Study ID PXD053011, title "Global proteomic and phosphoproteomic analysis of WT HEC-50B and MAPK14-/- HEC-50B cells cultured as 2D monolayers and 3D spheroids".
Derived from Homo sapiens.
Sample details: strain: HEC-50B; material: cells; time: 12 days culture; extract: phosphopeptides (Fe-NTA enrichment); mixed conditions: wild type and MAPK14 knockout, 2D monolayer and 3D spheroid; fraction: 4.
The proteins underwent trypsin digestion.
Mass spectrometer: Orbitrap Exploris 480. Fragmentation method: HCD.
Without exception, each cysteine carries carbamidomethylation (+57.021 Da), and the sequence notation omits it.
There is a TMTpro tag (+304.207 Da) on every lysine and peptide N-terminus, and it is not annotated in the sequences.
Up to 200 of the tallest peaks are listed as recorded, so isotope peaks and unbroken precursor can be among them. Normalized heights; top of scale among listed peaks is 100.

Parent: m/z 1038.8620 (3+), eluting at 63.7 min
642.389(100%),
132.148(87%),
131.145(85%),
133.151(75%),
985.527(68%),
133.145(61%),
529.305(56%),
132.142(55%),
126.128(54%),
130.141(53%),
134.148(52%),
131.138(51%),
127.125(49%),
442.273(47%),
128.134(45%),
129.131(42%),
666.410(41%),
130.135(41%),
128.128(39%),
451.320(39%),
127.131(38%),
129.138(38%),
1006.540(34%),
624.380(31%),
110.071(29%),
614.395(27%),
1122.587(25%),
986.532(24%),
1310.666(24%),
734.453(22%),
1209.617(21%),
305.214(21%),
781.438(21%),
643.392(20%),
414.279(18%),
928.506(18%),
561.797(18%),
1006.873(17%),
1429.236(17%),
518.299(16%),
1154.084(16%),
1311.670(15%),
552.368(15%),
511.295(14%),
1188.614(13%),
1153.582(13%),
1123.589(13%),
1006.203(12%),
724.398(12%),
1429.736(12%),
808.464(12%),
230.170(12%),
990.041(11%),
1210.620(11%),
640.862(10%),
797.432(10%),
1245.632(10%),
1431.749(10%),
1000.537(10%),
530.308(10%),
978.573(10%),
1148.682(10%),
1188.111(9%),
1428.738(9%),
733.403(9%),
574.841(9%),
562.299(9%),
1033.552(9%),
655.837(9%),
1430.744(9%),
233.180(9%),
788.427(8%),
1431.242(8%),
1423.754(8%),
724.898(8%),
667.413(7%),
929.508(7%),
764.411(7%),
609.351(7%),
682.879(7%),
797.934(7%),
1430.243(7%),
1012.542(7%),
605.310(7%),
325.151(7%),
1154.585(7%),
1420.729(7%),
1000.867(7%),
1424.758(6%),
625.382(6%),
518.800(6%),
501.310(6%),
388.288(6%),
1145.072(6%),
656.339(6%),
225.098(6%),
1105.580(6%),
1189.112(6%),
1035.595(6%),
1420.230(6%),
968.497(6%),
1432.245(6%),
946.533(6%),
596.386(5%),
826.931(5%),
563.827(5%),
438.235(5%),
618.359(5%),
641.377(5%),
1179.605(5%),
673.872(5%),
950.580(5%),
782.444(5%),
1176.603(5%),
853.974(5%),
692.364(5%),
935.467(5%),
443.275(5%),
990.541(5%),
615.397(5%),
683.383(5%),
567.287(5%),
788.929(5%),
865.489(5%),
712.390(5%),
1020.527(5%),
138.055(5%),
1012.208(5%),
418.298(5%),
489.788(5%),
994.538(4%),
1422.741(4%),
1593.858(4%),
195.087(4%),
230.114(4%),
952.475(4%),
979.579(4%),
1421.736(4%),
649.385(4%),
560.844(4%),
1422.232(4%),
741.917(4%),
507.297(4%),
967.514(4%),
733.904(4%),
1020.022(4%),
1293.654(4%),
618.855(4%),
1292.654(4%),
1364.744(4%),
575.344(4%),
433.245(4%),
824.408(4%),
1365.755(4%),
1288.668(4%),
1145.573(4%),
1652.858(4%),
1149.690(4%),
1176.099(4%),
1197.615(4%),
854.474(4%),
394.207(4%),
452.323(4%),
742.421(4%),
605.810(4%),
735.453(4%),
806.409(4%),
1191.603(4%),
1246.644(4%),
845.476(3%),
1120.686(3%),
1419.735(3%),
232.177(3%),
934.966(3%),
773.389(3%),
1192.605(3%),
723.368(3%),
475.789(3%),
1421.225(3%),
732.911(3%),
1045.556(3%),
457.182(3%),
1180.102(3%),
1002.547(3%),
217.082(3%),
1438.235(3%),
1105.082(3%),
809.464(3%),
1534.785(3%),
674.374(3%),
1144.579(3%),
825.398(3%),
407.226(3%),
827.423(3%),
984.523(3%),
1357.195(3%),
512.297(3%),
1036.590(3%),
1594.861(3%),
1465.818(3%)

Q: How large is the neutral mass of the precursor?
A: Multiplying (m/z − 1.00728) by 3 gives a neutral mass of 3113.564 Da.

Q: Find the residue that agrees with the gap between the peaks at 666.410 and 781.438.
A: A difference of 115.028 is observed; it matches aspartate (D), residue mass 115.027.

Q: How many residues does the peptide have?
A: 23 residues long.

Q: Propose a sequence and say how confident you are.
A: HSLPS(+79.97)GLGLSETQITSHGFDNTK (confident)

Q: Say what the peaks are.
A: 110.071: immonium H, 126.128: tag reporter, 127.125: tag reporter, 127.131: tag reporter, 128.128: tag reporter, 128.134: tag reporter, 129.131: tag reporter, 129.138: tag reporter, 130.135: tag reporter, 130.141: tag reporter, 131.138: tag reporter, 131.145: tag reporter, 132.142: tag reporter, 132.148: tag reporter, 133.145: tag reporter, 133.151: tag reporter, 134.148: tag reporter, 195.087: HG internal, 217.082: SE internal, 225.098: SH internal, 230.114: TQ internal, 305.214: intact tag, 414.279: a1, 433.245: b6-H3PO4++, 442.273: b1, 443.275: b1 isotope, 451.320: y1, 452.323: y1 isotope, 457.182: HGFD internal, 489.788: b7-H3PO4++, 501.310: a2, 511.295: b2-H2O, 512.297: b2-H2O isotope, 518.299: b8-H3PO4++, 518.800: b8-H3PO4++ isotope, 529.305: b2, 530.308: b2 isotope, 552.368: y2, 561.797: y7++, 562.299: y7++ isotope, 567.287: b8++, 574.841: b9-H3PO4++, 575.344: b9-H3PO4++ isotope, 605.310: y8++, 605.810: y8++ isotope, 614.395: a3, 615.397: a3 isotope, 618.359: b10-H3PO4++, 618.855: b10-H3PO4++ isotope, 624.380: b3-H2O, 625.382: b3-H2O isotope, 642.389: b3, 643.392: b3 isotope, 649.385: y3-NH3, 655.837: y9++, 656.339: y9++ isotope, 666.410: y3, 667.413: y3 isotope, 682.879: b11-H3PO4++, 683.383: b11-H3PO4++ isotope, 733.403: b12-H3PO4++, 733.904: b12-H3PO4++ isotope, 764.411: y4-NH3, 773.389: b12-H2O++, 781.438: y4, 782.444: y4 isotope, 797.432: b13-H3PO4++, 797.934: b13-H3PO4++ isotope, 808.464: b5-H3PO4, 809.464: b5-H3PO4 isotope, 826.931: y12++, 853.974: b14-H3PO4++, 854.474: b14-H3PO4++ isotope, 865.489: b6-H3PO4, 928.506: y5, 929.508: y5 isotope, 934.966: y14++, 935.467: y14++ isotope, 967.514: y6-H2O, 968.497: y6-NH3, 978.573: b7-H3PO4, 979.579: b7-H3PO4 isotope, 985.527: y6, 986.532: y6 isotope, 1006.203: prec-H3PO4+++, 1006.540: prec-H3PO4+++ isotope, 1006.873: prec-H3PO4+++ 2nd isotope, 1020.022: y16++, 1020.527: y16++ isotope, 1035.595: b8-H3PO4, 1036.590: b8-H3PO4 isotope, 1105.082: y18++, 1105.580: y18++ isotope, 1122.587: y7, 1123.589: y7 isotope, 1148.682: b9-H3PO4, 1149.690: b9-H3PO4 isotope, 1176.099: b20-H3PO4++, 1176.603: b20-H3PO4++ isotope, 1188.111: y20-H3PO4++, 1188.614: y20-H3PO4++ isotope, 1189.112: y20-H3PO4++ 2nd isotope, 1191.603: y8-H2O, 1192.605: y8-H2O isotope, 1209.617: y8, 1210.620: y8 isotope, 1292.654: y9-H2O, 1293.654: y21++, 1310.666: y9, 1311.670: y9 isotope, 1364.744: b11-H3PO4, 1365.755: b11-H3PO4 isotope, 1423.754: y10, 1424.758: y10 isotope, 1534.785: y11-NH3, 1593.858: b13-H3PO4, 1594.861: b13-H3PO4 isotope, 1652.858: y12

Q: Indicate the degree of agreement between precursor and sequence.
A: We calculate m/z 1038.8633, so the error is -1.2 ppm.